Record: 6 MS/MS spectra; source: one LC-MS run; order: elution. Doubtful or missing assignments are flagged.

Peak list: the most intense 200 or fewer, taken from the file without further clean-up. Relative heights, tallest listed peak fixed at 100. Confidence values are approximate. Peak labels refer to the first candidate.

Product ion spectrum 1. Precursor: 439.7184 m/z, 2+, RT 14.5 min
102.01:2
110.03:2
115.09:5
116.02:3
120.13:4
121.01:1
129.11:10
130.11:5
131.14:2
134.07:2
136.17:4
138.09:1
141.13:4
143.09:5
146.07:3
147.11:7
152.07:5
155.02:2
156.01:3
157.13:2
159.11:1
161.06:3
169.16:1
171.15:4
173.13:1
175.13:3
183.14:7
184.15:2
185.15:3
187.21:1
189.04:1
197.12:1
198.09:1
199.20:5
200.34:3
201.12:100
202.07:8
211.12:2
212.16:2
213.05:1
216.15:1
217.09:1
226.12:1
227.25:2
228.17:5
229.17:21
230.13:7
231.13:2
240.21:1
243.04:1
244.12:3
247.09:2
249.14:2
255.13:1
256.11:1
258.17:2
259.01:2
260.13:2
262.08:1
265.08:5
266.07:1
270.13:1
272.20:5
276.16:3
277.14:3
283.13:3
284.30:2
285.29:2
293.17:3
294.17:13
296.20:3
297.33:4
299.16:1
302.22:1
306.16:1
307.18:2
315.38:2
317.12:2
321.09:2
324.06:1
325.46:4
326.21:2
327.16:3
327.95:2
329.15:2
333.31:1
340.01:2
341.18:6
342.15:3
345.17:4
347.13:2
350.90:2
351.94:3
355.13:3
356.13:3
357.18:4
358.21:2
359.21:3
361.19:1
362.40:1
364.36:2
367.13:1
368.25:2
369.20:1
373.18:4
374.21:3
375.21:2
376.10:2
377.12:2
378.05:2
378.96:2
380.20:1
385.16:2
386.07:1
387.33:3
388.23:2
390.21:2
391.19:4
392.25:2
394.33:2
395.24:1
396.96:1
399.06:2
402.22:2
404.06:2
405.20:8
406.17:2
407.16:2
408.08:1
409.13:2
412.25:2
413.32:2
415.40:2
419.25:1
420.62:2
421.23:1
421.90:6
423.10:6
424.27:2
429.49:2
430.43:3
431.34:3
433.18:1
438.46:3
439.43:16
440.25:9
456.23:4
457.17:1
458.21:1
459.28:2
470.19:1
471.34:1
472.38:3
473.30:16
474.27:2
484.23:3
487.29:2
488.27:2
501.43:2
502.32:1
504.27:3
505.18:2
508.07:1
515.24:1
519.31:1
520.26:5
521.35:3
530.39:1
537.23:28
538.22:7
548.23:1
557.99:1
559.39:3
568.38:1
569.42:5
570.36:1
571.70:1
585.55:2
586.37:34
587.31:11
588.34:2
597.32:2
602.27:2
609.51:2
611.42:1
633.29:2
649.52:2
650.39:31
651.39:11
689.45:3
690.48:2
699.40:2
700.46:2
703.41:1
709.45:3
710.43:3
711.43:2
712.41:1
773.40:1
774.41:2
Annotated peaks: 147.11 is y1 +K | 294.17 is y2 +M[Oxidation] | 423.10 is y3 +E | 537.23 is y4 +N | 650.39 is y5 +I | 229.17 is b2 +DL | 456.23 is b4 +IN | 129.11 is y1-H2O | 276.16 is y2-H2O | 405.20 is y3-H2O | 211.12 is b2-H2O | 201.12 is a2 | 424.27 is y3 iso1 | 457.17 is b4 iso1 | 538.22 is y4 iso1 | 651.39 is y5 iso1
First choice: DLINEM[Oxidation]K [0.85]
Formula: C36H63N9O14S
Precursor error: +0.8 ppm
Order not fixed by the main ion series: D1-L2

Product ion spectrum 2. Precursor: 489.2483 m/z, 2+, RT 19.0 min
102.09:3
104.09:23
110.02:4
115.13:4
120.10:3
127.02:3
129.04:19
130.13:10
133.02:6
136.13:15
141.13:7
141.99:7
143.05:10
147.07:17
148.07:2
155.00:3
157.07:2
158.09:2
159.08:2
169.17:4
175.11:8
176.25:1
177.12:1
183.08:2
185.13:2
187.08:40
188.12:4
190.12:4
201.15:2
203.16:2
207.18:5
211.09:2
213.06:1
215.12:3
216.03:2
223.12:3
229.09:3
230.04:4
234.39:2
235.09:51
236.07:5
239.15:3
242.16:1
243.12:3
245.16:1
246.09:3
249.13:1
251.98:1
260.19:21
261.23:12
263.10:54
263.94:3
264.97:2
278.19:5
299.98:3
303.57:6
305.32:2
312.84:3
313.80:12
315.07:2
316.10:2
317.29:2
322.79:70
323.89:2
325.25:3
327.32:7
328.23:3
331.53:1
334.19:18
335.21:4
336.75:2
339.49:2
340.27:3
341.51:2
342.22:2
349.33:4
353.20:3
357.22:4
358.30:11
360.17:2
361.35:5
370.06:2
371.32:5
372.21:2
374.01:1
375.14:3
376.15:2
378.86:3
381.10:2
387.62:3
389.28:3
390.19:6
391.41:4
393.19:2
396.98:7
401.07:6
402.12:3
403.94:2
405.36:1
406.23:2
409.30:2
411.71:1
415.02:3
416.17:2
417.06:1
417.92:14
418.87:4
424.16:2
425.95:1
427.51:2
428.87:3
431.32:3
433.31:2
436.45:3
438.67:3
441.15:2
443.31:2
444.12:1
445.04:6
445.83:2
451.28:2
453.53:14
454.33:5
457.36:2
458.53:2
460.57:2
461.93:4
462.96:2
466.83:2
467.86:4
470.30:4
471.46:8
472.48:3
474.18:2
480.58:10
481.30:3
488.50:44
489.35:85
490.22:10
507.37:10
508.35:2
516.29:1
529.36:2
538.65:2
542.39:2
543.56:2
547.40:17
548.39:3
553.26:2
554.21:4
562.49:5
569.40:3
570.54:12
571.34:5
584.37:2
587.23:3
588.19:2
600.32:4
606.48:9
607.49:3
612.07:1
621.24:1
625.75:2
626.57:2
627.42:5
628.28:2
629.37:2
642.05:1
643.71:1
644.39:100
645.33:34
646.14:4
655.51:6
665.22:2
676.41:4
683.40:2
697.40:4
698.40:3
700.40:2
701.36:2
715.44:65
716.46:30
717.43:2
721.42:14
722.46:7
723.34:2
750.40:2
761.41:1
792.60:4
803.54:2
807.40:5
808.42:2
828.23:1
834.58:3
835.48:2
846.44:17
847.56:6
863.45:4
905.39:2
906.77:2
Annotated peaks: 175.11 is y1 +R | 389.28 is y3 +TL | 547.40 is y5 +GT | 644.39 is y6 +P | 322.79 is y6(2+) | 715.44 is y7 +A | 358.30 is y7(2+) | 846.44 is y8 +M | 263.10 is b2 +MM | 334.19 is b3 +A | 529.36 is y5-H2O | 627.42 is y6-NH3 | 313.80 is y6-H2O(2+) | 697.40 is y7-H2O | 235.09 is a2 | 480.58 is precursor-H2O(2+) | 548.39 is y5 iso1 | 628.28 is y6-NH3 iso1 | 645.33 is y6 iso1 | 716.46 is y7 iso1 | 847.56 is y8 iso1
First choice: MMAPGTTLR [0.95]
Formula: C40H72N12O12S2
Precursor error: -1.4 ppm
Order not fixed by the main ion series: G5-T6, T7-L8

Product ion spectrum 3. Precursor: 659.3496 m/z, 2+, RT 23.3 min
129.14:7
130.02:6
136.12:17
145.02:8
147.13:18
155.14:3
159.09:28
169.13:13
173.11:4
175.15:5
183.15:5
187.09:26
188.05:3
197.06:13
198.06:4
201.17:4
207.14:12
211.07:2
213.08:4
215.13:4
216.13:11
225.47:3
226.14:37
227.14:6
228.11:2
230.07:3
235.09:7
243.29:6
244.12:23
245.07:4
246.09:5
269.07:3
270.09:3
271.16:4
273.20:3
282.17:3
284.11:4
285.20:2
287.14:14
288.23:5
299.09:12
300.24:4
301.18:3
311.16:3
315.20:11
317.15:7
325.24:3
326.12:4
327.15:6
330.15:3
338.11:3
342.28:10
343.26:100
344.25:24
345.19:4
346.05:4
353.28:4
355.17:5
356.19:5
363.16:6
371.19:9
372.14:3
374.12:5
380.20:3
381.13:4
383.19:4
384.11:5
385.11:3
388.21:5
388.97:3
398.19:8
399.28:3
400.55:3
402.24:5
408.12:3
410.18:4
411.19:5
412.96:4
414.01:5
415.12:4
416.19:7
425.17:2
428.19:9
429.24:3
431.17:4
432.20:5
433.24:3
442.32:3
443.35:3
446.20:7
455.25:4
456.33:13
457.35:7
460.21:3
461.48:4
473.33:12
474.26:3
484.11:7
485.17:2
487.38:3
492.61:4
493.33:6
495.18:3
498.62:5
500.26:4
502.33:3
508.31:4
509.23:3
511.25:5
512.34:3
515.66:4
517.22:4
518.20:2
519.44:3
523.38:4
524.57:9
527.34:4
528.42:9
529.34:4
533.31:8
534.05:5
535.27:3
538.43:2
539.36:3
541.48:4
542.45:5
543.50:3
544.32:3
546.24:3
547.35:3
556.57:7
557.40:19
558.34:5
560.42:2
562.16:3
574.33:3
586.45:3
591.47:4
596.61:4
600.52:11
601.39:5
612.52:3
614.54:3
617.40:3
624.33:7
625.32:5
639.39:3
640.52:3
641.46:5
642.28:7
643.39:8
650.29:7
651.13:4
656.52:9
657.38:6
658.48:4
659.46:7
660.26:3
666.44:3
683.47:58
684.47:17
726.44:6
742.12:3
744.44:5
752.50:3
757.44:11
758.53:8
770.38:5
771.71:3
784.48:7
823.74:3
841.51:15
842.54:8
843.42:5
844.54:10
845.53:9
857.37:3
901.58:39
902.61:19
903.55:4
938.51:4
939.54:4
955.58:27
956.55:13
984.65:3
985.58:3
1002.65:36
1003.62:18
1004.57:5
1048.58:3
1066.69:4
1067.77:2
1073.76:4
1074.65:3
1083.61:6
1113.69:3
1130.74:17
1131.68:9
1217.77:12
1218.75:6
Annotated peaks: 175.15 is y1 +R | 402.24 is y3 +NL | 473.33 is y4 +A | 586.45 is y5 +I | 683.47 is y6 +P | 342.28 is y6(2+) | 784.48 is y7 +T | 841.51 is y8 +G | 955.58 is y9 +N | 1083.61 is y10 +Q | 235.09 is b2 +YA | 363.16 is b3 +Q | 456.33 is y4-NH3 | 460.21 is b4-NH3 | 517.22 is b5-NH3 | 207.14 is a2 | 474.26 is y4 iso1 | 684.47 is y6 iso1 | 842.54 is y8 iso1 | 956.55 is y9 iso1
First choice: YAQNGTPIANLR [0.98]
Formula: C57H92N18O18
Precursor error: +0.7 ppm
Order not fixed by the main ion series: Y1-A2, N10-L11

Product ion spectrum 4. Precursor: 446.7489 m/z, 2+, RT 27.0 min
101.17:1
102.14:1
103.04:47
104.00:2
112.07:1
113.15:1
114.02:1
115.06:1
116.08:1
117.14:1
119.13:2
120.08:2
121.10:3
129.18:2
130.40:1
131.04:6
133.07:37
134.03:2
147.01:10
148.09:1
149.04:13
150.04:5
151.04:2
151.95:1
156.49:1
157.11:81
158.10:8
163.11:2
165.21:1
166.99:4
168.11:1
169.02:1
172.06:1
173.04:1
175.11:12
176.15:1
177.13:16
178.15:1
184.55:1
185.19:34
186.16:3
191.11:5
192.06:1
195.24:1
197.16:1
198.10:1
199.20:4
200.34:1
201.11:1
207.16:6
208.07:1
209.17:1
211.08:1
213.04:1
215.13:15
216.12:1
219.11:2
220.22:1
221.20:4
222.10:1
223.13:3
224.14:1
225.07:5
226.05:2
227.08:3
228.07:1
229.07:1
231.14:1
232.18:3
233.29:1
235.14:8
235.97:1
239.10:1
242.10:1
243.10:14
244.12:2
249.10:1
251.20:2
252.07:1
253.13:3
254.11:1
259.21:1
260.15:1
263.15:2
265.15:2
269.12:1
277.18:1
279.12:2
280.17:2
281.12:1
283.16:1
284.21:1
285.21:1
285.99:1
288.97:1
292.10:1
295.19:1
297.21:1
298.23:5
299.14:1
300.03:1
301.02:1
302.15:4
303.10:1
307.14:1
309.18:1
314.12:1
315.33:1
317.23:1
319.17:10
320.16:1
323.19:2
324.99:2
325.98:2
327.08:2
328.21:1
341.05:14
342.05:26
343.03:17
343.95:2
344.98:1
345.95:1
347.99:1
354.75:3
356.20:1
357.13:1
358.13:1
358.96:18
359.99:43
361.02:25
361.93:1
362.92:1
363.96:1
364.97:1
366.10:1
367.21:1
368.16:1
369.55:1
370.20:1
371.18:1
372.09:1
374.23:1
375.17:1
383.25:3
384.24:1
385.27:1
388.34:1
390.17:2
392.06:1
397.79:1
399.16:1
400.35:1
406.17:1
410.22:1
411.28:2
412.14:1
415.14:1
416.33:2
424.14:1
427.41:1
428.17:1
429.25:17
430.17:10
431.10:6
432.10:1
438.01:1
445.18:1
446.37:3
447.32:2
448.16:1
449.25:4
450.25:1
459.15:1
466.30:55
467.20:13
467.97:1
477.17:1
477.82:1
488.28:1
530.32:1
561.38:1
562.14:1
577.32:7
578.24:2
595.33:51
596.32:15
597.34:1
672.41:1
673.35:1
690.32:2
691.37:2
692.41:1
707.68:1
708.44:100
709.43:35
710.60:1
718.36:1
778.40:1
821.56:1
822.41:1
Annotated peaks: 175.11 is y1 +R | 232.18 is y2 +G | 319.17 is y3 +S | 466.30 is y4 +F | 595.33 is y5 +E | 708.44 is y6 +L | 354.75 is y6(2+) | 185.19 is b2 +AI | 298.23 is b3 +L | 215.13 is y2-NH3 | 302.15 is y3-NH3 | 449.25 is y4-NH3 | 577.32 is y5-H2O | 691.37 is y6-NH3 | 157.11 is a2 or y1-H2O | 450.25 is y4-NH3 iso1 | 467.20 is y4 iso1 | 596.32 is y5 iso1 | 692.41 is y6-NH3 iso1 | 709.43 is y6 iso1
First choice: AILEFSGR [0.98]
Formula: C40H65N11O12
Precursor error: +2.0 ppm
Order not fixed by the main ion series: A1-I2

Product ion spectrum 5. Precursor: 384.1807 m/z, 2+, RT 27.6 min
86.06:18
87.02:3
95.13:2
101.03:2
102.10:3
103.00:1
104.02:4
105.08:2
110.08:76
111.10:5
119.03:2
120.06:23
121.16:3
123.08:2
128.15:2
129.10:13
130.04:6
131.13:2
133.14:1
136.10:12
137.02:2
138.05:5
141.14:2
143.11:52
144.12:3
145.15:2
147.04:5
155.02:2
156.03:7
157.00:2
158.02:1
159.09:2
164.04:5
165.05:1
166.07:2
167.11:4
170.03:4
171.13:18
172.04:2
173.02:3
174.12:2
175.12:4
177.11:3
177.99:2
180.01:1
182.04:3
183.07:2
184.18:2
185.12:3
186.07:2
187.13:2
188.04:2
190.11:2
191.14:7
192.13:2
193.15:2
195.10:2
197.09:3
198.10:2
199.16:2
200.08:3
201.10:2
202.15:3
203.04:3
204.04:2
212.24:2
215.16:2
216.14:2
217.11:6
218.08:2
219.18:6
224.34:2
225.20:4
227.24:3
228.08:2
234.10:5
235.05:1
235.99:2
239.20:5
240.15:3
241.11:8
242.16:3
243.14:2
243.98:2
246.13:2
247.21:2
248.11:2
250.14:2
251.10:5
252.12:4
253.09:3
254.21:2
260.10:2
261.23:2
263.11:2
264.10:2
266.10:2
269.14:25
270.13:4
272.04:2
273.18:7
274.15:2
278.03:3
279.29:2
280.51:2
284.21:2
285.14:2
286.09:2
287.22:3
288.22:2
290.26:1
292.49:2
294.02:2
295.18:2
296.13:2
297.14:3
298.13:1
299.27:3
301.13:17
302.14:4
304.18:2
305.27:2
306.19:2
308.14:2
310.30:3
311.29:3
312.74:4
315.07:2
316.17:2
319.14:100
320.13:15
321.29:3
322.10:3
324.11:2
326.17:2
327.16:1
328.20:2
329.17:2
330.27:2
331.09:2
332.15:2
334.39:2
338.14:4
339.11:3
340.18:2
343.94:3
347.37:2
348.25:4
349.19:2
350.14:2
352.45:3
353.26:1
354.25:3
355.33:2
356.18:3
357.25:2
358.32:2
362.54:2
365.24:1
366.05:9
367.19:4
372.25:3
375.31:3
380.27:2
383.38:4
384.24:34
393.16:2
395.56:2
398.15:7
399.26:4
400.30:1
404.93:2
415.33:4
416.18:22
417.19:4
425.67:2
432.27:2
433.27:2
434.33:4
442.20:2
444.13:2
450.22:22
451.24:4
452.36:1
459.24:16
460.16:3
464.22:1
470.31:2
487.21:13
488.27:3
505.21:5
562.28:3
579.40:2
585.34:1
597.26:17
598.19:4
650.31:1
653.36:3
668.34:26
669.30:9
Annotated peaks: no assignments
First choice: no reliable match

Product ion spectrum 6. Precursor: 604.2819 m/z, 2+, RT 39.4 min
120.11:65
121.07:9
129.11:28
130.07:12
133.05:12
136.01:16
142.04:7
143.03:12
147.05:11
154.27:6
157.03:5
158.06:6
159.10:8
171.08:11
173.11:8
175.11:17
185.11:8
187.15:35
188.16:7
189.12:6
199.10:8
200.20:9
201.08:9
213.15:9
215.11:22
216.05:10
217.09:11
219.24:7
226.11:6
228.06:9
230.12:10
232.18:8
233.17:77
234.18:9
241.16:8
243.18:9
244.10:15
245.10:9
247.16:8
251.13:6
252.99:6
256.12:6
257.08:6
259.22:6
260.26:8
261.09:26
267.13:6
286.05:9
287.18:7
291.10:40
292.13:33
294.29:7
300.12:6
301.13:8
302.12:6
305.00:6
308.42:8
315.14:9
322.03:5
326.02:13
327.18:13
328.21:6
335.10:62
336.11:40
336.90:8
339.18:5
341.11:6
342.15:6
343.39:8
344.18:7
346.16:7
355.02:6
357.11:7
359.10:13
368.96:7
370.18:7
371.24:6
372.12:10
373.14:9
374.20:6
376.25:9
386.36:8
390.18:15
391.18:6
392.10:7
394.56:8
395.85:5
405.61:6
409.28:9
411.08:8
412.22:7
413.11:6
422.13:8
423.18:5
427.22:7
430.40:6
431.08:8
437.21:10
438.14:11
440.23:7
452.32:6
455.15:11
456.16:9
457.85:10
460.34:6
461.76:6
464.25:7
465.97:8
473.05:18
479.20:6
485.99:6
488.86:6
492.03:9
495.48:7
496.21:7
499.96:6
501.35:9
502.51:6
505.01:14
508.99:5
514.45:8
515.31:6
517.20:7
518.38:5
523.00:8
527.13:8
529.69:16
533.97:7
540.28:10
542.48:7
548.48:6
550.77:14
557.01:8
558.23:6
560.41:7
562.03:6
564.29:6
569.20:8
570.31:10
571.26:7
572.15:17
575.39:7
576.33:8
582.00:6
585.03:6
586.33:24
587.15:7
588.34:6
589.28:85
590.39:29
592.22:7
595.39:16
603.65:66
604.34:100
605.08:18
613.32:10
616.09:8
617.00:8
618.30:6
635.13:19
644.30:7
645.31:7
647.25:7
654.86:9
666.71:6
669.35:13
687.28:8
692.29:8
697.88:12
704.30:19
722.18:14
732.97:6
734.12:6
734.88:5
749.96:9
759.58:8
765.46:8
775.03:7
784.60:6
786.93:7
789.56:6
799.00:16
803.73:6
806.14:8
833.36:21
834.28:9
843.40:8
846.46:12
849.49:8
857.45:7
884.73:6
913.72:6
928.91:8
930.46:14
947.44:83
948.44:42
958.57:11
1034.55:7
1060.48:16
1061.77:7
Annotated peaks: 175.11 is y1 +R | 589.28 is y4 +PWM | 704.30 is y5 +D | 833.36 is y6 +E | 947.44 is y7 +N | 1060.48 is y8 +L | 261.09 is b2 +FL | 158.06 is y1-NH3 | 243.18 is b2-H2O | 357.11 is b3-H2O | 233.17 is a2 | 595.39 is precursor-H2O(2+) | 159.10 is imm(W) | 590.39 is y4 iso1 | 834.28 is y6 iso1 | 948.44 is y7 iso1
First choice: FLNEDPWMR [0.98]
Formula: C55H78N14O15S
Precursor error: +0.1 ppm
Order not fixed by the main ion series: P6-M8

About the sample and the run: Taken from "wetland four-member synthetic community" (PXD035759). Digest: trypsin. The peptide ions were fragmented by HCD; the mass spectrometer was LTQ Orbitrap Elite. Fragment masses are of low resolution, good to about 0.5 m/z.